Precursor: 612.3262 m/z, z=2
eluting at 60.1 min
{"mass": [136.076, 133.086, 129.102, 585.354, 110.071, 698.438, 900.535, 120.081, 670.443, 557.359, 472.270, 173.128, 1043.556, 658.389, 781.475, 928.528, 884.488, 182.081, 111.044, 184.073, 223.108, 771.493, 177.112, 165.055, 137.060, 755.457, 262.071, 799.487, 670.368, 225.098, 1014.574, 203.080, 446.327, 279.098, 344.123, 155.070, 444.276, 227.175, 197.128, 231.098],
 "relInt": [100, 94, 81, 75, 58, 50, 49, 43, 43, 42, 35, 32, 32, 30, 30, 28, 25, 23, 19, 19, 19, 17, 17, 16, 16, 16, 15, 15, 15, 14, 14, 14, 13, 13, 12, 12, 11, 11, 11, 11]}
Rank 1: RMIAILTENY
Estimated confidence: 0.99
Mods: none | Molecular formula: C54H90N14O16S | Cleavages seen: 6 of 9 | Protein match: Threonine--tRNA ligase 1, cytoplasmic (TARS1, P26639) | Taxon: Homo sapiens | Measured neutral mass: 1222.638 Da | Residues whose order the peaks leave open: R1-A4
Matched peaks: immonium Y at 136.08, y(1) at 182.08, y(2)-17 at 279.10, a(4) at 444.28, b(4) at 472.27, a(5) at 557.36, b(5) at 585.35, a(6) at 670.44, b(6) at 698.44, a(7) at 771.49, b(7)-18 at 781.48, b(7) at 799.49, a(8) at 900.54, b(8) at 928.53

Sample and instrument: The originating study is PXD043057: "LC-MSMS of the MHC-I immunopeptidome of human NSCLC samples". Organism of origin: Homo sapiens. Sample details: material: lung tumor tissue; clinical group: non-small cell lung carcinoma; extract: MHC class I immunoprecipitation (W6/32), eluted peptides. The spectra come from peptides that were not subjected to protease digestion. The instrument was orbitrap.